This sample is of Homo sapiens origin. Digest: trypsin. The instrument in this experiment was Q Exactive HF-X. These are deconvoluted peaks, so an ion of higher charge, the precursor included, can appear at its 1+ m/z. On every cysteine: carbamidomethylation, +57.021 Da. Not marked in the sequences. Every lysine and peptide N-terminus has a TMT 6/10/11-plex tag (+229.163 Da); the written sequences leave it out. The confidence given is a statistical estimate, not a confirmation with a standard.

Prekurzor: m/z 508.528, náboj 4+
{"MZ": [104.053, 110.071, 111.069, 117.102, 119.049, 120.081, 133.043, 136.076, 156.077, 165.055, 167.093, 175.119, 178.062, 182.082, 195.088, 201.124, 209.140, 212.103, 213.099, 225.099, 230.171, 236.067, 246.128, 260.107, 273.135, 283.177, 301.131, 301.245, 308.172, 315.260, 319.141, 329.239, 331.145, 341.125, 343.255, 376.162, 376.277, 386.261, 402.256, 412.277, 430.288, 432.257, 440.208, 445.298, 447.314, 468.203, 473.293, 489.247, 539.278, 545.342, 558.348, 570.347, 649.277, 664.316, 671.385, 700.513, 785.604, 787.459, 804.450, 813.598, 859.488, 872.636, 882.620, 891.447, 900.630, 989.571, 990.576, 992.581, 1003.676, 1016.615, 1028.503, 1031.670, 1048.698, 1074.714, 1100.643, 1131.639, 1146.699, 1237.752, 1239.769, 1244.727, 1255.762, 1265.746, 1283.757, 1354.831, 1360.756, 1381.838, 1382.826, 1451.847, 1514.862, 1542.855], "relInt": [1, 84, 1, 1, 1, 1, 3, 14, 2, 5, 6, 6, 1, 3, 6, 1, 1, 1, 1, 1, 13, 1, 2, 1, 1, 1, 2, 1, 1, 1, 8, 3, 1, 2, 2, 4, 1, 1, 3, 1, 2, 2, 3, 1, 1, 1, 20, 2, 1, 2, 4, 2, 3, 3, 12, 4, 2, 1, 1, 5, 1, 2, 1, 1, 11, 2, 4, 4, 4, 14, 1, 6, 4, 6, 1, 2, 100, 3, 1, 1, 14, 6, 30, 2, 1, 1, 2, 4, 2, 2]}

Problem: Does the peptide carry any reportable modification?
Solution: Negative.

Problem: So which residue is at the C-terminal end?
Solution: Tyrosine, i.e. Y.

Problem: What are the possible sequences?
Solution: IKLSMDHVCLGHY
Chance of being right: 0.99

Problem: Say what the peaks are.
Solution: {"104.05": "M immonium", "110.07": "H immonium", "133.04": "C(cam) immonium", "136.08": "Y immonium", "167.09": "int(GH-CO)", "182.08": "y1", "195.09": "int(GH)", "201.12": "int(LS)", "230.17": "whole tag", "260.11": "int(VC)", "301.13": "y2-H2O", "308.17": "int(LGH)", "315.26": "a1", "319.14": "y2", "331.15": "int(CLG)", "343.26": "b1", "376.16": "y3", "468.20": "int(CLGH)", "489.25": "y4", "649.28": "y5", "700.51": "b2", "785.60": "a3", "813.60": "b3", "872.64": "a4", "882.62": "b4-H2O", "900.63": "b4", "1003.68": "a5", "1031.67": "b5", "1146.70": "b6", "1255.76": "a7", "1265.75": "b7-H2O", "1283.76": "b7", "1354.83": "a8", "1382.83": "b8", "1514.86": "a9", "1542.86": "b9"}

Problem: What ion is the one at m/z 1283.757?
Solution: The peak at m/z 1283.757 is assigned to b7, which represents the first 7 residues (IKLSMDH), charge 1+.

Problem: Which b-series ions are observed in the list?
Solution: b1, b2, b3, b4, b5, b6, b7, b8 and b9.

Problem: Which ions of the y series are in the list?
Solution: y1, y2, y3, y4 and y5.